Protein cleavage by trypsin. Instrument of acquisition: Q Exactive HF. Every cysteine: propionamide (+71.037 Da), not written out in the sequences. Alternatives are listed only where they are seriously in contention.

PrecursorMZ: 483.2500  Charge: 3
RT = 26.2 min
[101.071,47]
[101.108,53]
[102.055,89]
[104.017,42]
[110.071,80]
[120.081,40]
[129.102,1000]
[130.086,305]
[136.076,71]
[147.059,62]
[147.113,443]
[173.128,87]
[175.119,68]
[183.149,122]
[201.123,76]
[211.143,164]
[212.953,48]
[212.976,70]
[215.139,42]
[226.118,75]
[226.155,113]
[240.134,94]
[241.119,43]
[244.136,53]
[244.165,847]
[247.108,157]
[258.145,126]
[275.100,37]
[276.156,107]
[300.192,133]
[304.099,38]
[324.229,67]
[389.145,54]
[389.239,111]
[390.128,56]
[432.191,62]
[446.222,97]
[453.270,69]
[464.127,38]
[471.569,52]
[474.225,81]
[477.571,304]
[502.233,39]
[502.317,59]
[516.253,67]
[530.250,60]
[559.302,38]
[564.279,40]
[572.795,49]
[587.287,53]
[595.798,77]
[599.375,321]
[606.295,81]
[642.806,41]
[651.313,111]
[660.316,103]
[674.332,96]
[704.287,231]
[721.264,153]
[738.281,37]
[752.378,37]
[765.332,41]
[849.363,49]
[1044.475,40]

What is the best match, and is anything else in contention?
#1 KECCDKPLLEK | confident, 99%

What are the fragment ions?
y1 at 147.11, y2 at 276.16, y3 at 389.24, y4 at 502.32, y5 at 599.38, y5 2+ at 300.19, y9 2+ at 595.80, y10 2+ at 660.32, b2 at 258.15, b3 at 432.19, b5 at 721.26, b6 at 849.36, b8 2+ at 530.25, b10 2+ at 651.31, y1-H2O at 129.10, y1-NH3 at 130.09, y9-NH3 2+ at 587.29, b2-H2O at 240.13, b2-NH3 at 241.12, b10-NH3 2+ at 642.81, a1 at 101.11, prec-NH3 3+ at 477.57, PLL internal at 324.23, PLLE internal at 453.27, CCD internal at 464.13, imm. E at 102.06

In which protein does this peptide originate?
Albumin (ALB, P02769), residues 299 to 309.

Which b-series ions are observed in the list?
b2, b3, b5, b6, b8 and b10.

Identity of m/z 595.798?
Ion y9 2+ is the peak at m/z 595.798: the last 9 residues (CCDKPLLEK), charge 2+.

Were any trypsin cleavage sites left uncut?
1 (after K1).